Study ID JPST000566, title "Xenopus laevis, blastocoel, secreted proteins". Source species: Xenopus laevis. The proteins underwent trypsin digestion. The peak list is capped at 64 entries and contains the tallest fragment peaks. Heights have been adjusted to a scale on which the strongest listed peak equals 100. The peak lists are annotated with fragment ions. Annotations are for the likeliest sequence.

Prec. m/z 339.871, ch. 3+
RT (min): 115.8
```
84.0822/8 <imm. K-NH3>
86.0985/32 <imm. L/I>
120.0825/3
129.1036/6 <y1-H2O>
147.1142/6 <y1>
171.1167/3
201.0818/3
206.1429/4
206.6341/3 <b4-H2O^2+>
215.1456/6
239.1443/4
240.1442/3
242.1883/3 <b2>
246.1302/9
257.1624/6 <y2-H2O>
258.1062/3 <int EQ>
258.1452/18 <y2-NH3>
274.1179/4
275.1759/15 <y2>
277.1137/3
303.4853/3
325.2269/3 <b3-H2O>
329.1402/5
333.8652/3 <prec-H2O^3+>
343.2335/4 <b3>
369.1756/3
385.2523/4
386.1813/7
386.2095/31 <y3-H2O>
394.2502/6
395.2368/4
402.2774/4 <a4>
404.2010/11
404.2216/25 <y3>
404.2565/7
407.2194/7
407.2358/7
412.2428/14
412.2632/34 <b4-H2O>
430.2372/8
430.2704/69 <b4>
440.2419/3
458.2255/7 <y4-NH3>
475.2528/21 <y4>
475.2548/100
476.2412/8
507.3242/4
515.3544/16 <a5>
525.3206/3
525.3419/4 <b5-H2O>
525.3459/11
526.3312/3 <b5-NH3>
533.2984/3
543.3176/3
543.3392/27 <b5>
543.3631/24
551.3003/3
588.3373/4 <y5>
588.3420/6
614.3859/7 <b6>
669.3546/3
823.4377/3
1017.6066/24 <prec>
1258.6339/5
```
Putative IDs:
1. KLTSLAEQK - near certain, 99%
Modifications: none
Bond coverage: 7 of 8
Measured neutral mass: 1016.591 Da
Order taken from the database: K1-L2